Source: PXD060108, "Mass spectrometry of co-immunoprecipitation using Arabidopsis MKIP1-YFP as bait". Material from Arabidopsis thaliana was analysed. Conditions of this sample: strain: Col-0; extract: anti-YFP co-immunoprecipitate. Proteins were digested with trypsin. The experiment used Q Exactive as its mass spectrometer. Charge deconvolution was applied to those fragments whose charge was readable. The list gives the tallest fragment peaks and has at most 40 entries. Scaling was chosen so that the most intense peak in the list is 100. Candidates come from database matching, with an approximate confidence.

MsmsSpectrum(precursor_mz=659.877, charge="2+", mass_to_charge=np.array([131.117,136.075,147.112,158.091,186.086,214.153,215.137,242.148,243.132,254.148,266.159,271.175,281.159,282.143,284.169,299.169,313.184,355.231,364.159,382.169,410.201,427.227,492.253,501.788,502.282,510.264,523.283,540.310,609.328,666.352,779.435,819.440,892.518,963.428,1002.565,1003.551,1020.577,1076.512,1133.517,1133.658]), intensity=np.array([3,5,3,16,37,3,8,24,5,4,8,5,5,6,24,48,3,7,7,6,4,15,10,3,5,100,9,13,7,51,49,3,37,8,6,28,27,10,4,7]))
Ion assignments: 147.11 [y1 +K] | 284.17 [y2 +H] | 510.26 [y4 +PE] | 609.33 [y5 +V] | 666.35 [y6 +G] | 779.44 [y7 +I] | 892.52 [y8 +L] | 1020.58 [y9 +Q] | 1133.66 [y10 +I] | 186.09 [b2 +NA] | 299.17 [b3 +I] | 427.23 [b4 +Q] | 540.31 [b5 +L] | 266.16 [y2-H2O] | 492.25 [y4-H2O] | 1002.57 [y9-H2O] | 1003.55 [y9-NH3] | 501.79 [y9-H2O++] | 502.28 [y9-NH3++] | 281.16 [b3-H2O] | 282.14 [b3-NH3] | 410.20 [b4-NH3] | 523.28 [b5-NH3] | 158.09 [a2] | 271.18 [a3] | 214.15 [int IQ-CO] | 242.15 [int IQ] | 254.15 [int GVP] | 313.18 [int AIQ] | 355.23 [int IQL] | 364.16 [int PEH]
Best hit: NAIQLIGVPEHK
Conf.: 99%
Lower-ranked matches: none
Monoisotopic mass: 1317.7405 Da
Cleavages seen: 9 of 11
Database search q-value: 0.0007
Order taken from the database: N1-A2, P9-E10